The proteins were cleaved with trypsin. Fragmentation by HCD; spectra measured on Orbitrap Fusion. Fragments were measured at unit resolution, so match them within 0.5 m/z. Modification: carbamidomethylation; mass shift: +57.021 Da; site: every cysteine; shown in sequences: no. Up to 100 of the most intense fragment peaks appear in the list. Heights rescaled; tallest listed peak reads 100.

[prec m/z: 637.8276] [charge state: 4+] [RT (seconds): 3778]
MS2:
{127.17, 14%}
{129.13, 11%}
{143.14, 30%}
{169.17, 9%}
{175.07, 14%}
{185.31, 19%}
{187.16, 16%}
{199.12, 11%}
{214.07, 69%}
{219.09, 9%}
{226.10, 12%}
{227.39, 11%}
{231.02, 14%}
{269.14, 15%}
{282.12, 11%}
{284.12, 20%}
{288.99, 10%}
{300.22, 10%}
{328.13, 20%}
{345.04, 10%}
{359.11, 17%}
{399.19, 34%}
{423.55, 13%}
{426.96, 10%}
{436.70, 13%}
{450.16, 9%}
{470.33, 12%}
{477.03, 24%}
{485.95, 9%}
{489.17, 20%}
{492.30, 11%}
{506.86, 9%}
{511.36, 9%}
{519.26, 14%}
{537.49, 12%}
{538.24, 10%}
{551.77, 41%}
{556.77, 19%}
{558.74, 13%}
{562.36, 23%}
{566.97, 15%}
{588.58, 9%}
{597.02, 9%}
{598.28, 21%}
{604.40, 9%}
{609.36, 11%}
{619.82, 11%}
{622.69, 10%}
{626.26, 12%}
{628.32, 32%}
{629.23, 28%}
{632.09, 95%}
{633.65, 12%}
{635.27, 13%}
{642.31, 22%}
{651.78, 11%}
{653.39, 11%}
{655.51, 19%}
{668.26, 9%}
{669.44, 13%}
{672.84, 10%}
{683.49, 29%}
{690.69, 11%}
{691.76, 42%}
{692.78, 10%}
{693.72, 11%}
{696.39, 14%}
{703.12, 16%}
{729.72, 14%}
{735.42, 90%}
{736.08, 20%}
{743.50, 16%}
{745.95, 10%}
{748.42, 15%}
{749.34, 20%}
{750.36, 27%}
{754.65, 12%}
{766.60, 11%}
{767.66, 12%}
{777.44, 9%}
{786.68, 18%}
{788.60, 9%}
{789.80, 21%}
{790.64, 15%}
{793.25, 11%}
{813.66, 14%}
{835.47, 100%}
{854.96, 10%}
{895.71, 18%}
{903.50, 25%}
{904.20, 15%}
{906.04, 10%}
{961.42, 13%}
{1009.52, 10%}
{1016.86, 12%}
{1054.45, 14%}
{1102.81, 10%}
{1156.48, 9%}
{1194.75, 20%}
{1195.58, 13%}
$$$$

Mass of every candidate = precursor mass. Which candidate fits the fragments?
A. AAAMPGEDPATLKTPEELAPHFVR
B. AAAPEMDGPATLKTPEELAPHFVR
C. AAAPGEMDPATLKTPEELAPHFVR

Choice A (AAAMPGEDPATLKTPEELAPHFVR).

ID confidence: 0.99
Identified fragments:
143.14	b2
175.07	y1
214.07	b3
628.32	b7
633.65	parent-H2O++++
655.51	y5
735.42	y20+++
1102.81	y20++
1194.75	y10
1195.58	y10 iso1